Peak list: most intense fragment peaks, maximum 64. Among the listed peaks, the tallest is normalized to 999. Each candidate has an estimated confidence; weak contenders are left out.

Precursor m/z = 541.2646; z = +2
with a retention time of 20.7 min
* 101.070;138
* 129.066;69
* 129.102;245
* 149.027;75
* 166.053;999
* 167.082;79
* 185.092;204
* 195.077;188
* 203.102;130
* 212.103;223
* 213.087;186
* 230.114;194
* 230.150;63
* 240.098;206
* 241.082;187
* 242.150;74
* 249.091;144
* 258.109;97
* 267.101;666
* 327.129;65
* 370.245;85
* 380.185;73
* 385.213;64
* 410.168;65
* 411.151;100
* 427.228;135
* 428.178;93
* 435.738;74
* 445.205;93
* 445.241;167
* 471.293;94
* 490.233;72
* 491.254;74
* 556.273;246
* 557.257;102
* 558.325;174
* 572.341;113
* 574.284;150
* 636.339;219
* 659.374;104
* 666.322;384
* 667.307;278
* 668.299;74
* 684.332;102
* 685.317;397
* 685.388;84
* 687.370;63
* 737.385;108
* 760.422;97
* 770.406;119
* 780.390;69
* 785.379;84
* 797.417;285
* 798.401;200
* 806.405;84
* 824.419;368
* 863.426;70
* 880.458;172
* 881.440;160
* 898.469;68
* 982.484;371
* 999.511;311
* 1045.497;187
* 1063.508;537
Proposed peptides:
1. QESTKQLTM[Oxidation]	firm
Molecular formula: C43H76N12O18S
Monoisotopic mass: 1080.5121 Da
Precursor mass error: +2.3 ppm
Matched intensity: 54%
Bonds covered: 7 of 8
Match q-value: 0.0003
Precursor neutral mass: 1080.515 Da
Order not shown by the fragments: Q1-E2
Ions assigned: 166.053 = y1; 267.101 = y2; 380.185 = y3; 636.339 = y5; 737.385 = y6; 824.419 = y7; 258.109 = b2; 574.284 = b5; 203.102 = y2-CH4SO; 249.091 = y2-H2O; 490.233 = y4-H2O; 572.341 = y5-CH4SO; 760.422 = y7-CH4SO; 806.405 = y7-H2O; 240.098 = b2-H2O; 241.082 = b2-NH3; 327.129 = b3-H2O; 428.178 = b4-H2O; 556.273 = b5-H2O; 557.257 = b5-NH3; 684.332 = b6-H2O; 685.317 = b6-NH3; 797.417 = b7-H2O; 798.401 = b7-NH3; 898.469 = b8-H2O; 101.070 = a1; 230.114 = a2; 230.150 = int. TK; 242.150 = int. QL; 370.245 = int. KQL; 445.241 = int. STKQ; 471.293 = int. TKQL

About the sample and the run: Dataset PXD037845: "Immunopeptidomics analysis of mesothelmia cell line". Organism of origin: Homo sapiens. There was no protease digestion in this experiment. What were the spectra measured on? Orbitrap Fusion.